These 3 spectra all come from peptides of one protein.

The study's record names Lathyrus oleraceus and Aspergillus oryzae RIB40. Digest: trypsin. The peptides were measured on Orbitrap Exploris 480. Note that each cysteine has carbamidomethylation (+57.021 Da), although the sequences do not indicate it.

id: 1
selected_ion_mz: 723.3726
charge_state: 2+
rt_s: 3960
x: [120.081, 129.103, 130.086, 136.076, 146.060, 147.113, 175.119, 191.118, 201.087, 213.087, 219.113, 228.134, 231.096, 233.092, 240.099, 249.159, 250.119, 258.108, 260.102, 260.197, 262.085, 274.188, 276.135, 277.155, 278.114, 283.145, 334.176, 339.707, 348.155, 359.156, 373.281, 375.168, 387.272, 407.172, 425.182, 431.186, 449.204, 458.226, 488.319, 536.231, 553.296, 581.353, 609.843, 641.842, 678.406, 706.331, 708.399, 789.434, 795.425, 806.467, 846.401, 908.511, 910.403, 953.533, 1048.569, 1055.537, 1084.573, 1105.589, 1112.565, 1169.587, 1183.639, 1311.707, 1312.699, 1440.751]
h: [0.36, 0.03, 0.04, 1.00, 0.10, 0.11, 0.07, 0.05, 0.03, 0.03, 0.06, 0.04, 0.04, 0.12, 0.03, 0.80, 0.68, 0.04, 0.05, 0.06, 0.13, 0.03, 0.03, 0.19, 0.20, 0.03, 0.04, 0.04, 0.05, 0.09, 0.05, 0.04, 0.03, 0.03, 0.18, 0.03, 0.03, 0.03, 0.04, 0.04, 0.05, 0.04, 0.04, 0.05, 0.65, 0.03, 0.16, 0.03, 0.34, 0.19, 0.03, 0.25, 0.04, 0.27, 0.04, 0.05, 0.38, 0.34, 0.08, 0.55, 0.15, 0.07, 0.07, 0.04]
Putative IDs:
1. YLGGM[+15.9949]LSGYDLLK: 99%
Fragment ions: 147.113 -> y1, 260.197 -> y2, 373.281 -> y3, 708.399 -> y6, 795.425 -> y7, 908.511 -> y8, 1055.537 -> y9, 1112.565 -> y10, 1169.587 -> y11, 641.842 -> y12++, 277.155 -> b2, 334.176 -> b3, 129.103 -> y1-H2O, 130.086 -> y1-NH3, 1048.569 -> y10-CH4SO, 1105.589 -> y11-CH4SO, 609.843 -> y12-CH4SO++, 249.159 -> a2, 228.134 -> int LGG, 262.085 -> int GGM[+15.9949], 375.168 -> int LGGM[+15.9949], 449.204 -> int GYDL, 136.076 -> imm. Y
Looks chimeric with: NYFAETEQVMFQPGHIVR (3+, m/z 722.68): 175.119 -> y1, 274.188 -> y2, 278.114 -> b2, 387.272 -> y3, 425.182 -> b3, 581.353 -> y5, 678.406 -> y6, 806.467 -> y7, 953.533 -> y8, 1084.573 -> y9, 1183.639 -> y10, 1311.707 -> y11, 1440.751 -> y12

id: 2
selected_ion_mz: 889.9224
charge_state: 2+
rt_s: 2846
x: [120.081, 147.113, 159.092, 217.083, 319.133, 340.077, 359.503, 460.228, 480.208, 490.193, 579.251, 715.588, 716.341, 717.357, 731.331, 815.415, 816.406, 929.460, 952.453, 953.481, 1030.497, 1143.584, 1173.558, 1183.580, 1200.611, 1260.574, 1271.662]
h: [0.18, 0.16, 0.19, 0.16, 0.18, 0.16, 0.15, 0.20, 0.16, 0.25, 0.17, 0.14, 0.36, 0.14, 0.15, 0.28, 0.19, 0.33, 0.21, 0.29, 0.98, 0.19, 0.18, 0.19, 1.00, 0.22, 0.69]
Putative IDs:
1. TDSGFAGLTNVNAANGGGR: 99%
Fragment ions: 460.228 -> y5, 716.341 -> y8, 815.415 -> y9, 929.460 -> y10, 1030.497 -> y11, 1143.584 -> y12, 1200.611 -> y13, 1271.662 -> y14, 217.083 -> b2, 579.251 -> b6, 1183.580 -> y13-NH3, 490.193 -> b5-H2O, 731.331 -> b8-H2O, 120.081 -> imm. F

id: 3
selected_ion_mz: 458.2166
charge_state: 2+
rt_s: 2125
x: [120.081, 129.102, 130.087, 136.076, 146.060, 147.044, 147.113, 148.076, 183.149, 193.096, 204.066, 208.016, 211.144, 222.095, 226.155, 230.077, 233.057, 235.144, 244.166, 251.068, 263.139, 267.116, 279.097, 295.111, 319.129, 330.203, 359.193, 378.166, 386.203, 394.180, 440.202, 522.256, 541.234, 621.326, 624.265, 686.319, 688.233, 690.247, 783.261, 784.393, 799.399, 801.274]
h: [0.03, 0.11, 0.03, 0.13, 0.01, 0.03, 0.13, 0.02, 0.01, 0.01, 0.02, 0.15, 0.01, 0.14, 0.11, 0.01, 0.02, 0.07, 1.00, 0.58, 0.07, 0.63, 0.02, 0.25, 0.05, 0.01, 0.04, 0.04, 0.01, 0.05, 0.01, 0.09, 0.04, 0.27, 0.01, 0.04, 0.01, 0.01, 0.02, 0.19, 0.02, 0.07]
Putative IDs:
1. MYVYDPK: 99%
Fragment ions: 147.113 -> y1, 244.166 -> y2, 359.193 -> y3, 522.256 -> y4, 621.326 -> y5, 784.393 -> y6, 295.111 -> b2, 394.180 -> b3, 129.102 -> y1-H2O, 130.087 -> y1-NH3, 226.155 -> y2-H2O, 267.116 -> a2, 235.144 -> int YV-CO, 263.139 -> int YV, 279.097 -> int YD, 378.166 -> int VYD, 136.076 -> imm. Y

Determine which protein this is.
Mannosyl-oligosaccharide alpha-1,2-mannosidase 1B (mns1B, Q2ULB2, Aspergillus oryzae).

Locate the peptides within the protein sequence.
YLGGMLSGYDLLK (127-139), MYVYDPK (276-282), TDSGFAGLTNVNAANGGGR (443-461).

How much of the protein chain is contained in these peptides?
Residue count: 39 covered of 510 total (8%).